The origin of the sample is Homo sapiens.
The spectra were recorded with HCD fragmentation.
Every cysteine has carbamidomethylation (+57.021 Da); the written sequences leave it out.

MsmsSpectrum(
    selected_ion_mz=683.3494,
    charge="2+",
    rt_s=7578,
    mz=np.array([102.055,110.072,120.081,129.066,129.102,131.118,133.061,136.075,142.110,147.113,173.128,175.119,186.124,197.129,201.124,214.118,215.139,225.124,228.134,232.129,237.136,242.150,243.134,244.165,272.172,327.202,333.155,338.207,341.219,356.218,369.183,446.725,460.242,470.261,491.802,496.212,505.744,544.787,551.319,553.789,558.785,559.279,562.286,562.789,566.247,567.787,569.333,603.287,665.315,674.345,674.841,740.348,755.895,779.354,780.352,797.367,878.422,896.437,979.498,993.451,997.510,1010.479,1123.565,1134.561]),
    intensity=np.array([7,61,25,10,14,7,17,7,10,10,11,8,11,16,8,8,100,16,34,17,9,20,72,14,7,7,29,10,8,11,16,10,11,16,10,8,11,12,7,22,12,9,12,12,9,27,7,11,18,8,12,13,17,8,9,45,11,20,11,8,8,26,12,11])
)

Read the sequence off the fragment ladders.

The precursor at m/z 683.3494, charge 2+, has a neutral mass of 1364.684 Da.

We read the y series from the C-terminus, starting from water plus a proton (19.018):
y1 133.061: +114.043 = N
y2 232.129: +99.068 = V
y3 369.183: +137.054 = H
y5 603.287: +234.104 = tentatively A + Y, or F + S, or H + P, order unknown
y6 740.348: +137.061 = H
y7 797.367: +57.019 = G
y8 896.437: +99.070 = V
y9 1010.479: +114.042 = N
y10 1123.565: +113.086 = L/I
Gap between the last y ion and the whole peptide (MH+): 242.13 = tentatively E + L/I, or K + N, order unknown

b ladder, starting at 1.007 for a proton, read from the N-terminus:
b2 243.134: +242.127 = tentatively E + L/I, or K + N, order unknown
b3 356.218: +113.084 = L/I
b4 470.261: +114.043 = N
b5 569.333: +99.072 = V
b ion 997.510: +428.177 = a stretch of undetermined residues
b ion 1134.561: +137.051 = H
From the end of the b ladder to the whole peptide (MH+, less water): 213.12 = tentatively G + R, or N + V, order unknown

From these steps alone: [242.127 Da]LNVGH[234.104 Da]HVN. L is written for L/I.

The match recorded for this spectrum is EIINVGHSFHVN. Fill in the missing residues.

EI accounts for the 242.127 gap (calc. 242.127).
SF accounts for the 234.104 gap (calc. 234.100).
Total: 1364.684 Da calculated, 1364.684 Da from the precursor.

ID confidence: 99%
Marked peaks:
102.055 a1
110.072 imm(H)
120.081 imm(F)
133.061 y1
214.118 y2-H2O
215.139 a2
225.124 b2-H2O
228.134 internal IN
232.129 y2
237.136 internal HV
243.134 b2
327.202 internal INV
338.207 b3-H2O
341.219 internal IIN
356.218 b3
369.183 y3
470.261 b4
505.744 y9++
551.319 b5-H2O
558.785 b10-H2O++
559.279 b10-NH3++
562.286 y10++
562.789 y10++ isotope
567.787 b10++
569.333 b5
603.287 y5
674.345 parent-H2O++
674.841 parent-NH3++
740.348 y6
779.354 y7-H2O
797.367 y7
878.422 y8-H2O
896.437 y8
979.498 b9-H2O
993.451 y9-NH3
997.510 b9
1010.479 y9
1123.565 y10
1134.561 b10